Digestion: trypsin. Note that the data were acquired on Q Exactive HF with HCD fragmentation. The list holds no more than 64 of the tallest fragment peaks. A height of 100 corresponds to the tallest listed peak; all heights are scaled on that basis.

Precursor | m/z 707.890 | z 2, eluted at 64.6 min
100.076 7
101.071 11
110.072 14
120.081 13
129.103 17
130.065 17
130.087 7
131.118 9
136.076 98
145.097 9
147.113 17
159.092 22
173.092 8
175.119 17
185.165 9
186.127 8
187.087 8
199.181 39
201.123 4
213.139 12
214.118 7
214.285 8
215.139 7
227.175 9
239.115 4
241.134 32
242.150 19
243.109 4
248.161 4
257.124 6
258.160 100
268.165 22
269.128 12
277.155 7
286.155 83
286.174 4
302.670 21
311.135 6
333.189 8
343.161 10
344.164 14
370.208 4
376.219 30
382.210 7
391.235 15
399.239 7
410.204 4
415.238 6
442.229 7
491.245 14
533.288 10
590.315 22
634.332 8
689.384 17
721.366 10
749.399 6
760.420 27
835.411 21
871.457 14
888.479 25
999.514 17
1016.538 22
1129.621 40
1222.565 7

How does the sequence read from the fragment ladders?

Precursor m/z = 707.890, charge = 2+, neutral mass = 1413.765 Da.

y series, reading in from the C-terminus, initial value water plus a proton (19.018):
y1 147.113: +128.095 = K
y2 248.161: +101.048 = T
y 376.219: +128.058 = a gap, perhaps Q, or A + G
y 491.245: +115.026 = D
y 590.315: +99.070 = V
y 689.384: +99.069 = V
y 760.420: +71.036 = A
y 888.479: +128.059 = Q
y 1016.538: +128.059 = Q
y 1129.621: +113.083 = L/I
Step from the final y ion to the whole peptide (MH+): 285.15 = a gap, perhaps E + R, or V + W

From a start of one proton (1.007), the b ions read from the N-terminal end:
b2 286.155: +285.148 = a gap, perhaps E + R, or V + W
b3 399.239: +113.084 = L/I

Putting the steps together: [285.148 Da]LQQAVVD[128.058 Da]TK. This is not a full sequence. I and L are not distinguished.

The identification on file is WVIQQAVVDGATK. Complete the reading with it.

WV weighs 285.148, for the gap of 285.148.
GA weighs 128.059, for the gap of 128.058.
The whole peptide comes to 1413.762 Da, against 1413.765 measured.

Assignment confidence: 99%
Ions assigned: {"imm. Q": 101.07, "y1-H2O": 129.10, "y1-NH3": 130.09, "AT-CO internal": 145.10, "y1": 147.11, "imm. W": 159.09, "AT internal": 173.09, "IQ internal": 242.15, "y2": 248.16, "QQ internal": 257.12, "a2": 258.16, "b2": 286.16, "VDGA internal": 343.16, "IQQ internal": 370.21, "y4": 376.22, "b3": 399.24, "y5": 491.25, "y6": 590.32, "y7": 689.38, "y8": 760.42, "y9-NH3": 871.46, "y9": 888.48, "y10-NH3": 999.51, "y10": 1016.54, "y11": 1129.62}